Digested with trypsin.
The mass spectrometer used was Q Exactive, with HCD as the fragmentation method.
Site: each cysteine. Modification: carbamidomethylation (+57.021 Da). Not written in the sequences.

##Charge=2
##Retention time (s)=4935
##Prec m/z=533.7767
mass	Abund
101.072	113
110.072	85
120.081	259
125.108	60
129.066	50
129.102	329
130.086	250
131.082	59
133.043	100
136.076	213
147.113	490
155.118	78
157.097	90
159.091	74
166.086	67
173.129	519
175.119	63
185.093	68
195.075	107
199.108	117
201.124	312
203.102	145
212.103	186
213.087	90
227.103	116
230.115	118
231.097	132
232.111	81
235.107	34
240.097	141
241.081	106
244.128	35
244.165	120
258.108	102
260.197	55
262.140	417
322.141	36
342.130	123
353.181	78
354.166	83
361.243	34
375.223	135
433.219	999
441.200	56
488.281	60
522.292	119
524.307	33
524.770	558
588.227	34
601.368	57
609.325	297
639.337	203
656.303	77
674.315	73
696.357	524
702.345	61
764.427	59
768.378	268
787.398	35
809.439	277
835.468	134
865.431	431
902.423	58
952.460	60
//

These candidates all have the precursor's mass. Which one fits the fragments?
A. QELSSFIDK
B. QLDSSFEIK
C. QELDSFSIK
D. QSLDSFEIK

It is A, QELSSFIDK.

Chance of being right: 99%
What each peak is:
a1: 101.07
imm. F: 120.08
y1-18: 129.10
y1-17: 130.09
y1: 147.11
LS-28 internal: 173.13
LS internal: 201.12
a2: 230.12
SF internal: 235.11
b2-18: 240.10
b2-17: 241.08
y2-18: 244.13
b2: 258.11
y2: 262.14
SSF internal: 322.14
b3-18: 353.18
b3-17: 354.17
y3: 375.22
b4-17: 441.20
y4: 522.29
precursor-18^2: 524.77
y5: 609.33
b6-18: 674.32
y6: 696.36
b7-18: 787.40
y7: 809.44
b8-18: 902.42